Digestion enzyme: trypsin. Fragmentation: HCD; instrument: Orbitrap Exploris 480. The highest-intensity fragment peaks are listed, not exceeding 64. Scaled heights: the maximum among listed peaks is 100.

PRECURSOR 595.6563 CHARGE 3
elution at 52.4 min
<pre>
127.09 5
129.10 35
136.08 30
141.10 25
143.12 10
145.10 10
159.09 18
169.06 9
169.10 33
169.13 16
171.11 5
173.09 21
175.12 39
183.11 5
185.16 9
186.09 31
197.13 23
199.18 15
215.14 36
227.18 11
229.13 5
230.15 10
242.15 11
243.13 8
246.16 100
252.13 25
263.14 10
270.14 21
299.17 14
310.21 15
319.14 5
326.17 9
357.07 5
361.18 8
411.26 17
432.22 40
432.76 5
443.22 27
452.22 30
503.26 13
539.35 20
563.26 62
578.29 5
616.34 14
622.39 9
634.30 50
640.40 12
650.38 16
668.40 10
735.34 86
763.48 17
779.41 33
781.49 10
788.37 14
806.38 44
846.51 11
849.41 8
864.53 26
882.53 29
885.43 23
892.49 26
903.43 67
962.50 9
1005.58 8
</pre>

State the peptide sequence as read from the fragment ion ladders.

Precursor (3+) at m/z 595.6563: neutral mass 1783.947 Da.

The y ladder begins at 19.018 (water plus a proton) and is read from the C-terminus:
y1 175.12: +156.10 = R
y2 246.16: +71.04 = A
y3 361.18: +115.02 = D
y4 432.22: +71.04 = A
y5 563.26: +131.04 = M
y6 634.30: +71.04 = A
y7 735.34: +101.04 = T
y8 806.38: +71.04 = A
y9 903.43: +97.05 = P
MH+ - last y ion: 881.52 = a gap (residues unknown)

b ladder (N-terminus first), start = proton (1.007):
b2 243.13: +242.12 = a gap that could be E + L/I, or K + N
b(n) 668.40: +425.27 = a gap (residues unknown)
b(n) 781.49: +113.09 = L/I
b(n) 882.53: +101.04 = T

Partial sequence: <242.12><425.27>LTPATAMADAR. I and L are not distinguished.

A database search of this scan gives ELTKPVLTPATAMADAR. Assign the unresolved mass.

The gap of 242.12 is EL, calculated 242.127.
The gap of 425.27 is TKPV, calculated 425.264.
Calculated mass 1783.950 Da; observed 1783.947 Da.

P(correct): 0.99
Fragment assignments: 175.12 -> y(1)+, 246.16 -> y(2)+, 361.18 -> y(3)+, 432.22 -> y(4)+, 563.26 -> y(5)+, 634.30 -> y(6)+, 735.34 -> y(7)+, 806.38 -> y(8)+, 903.43 -> y(9)+, 452.22 -> y(9)++, 243.13 -> b(2)+, 668.40 -> b(6)+, 781.49 -> b(7)+, 882.53 -> b(8)+, 229.13 -> y(2)-NH3+, 788.37 -> y(8)-H2O+, 885.43 -> y(9)-H2O+, 443.22 -> y(9)-H2O++, 326.17 -> b(3)-H2O+, 650.38 -> b(6)-H2O+, 432.76 -> b(8)-H2O++, 215.14 -> a(2)+, 640.40 -> a(6)+, 141.10 -> int(PA-CO), 145.10 -> int(AT-CO), 169.10 -> int(PA), 169.13 -> int(PV-CO), 173.09 -> int(AT), 197.13 -> int(PV), 230.15 -> int(TK), 252.13 -> int(TPA-H2O), 270.14 -> int(TPA), 310.21 -> int(PVL), 411.26 -> int(PVLT)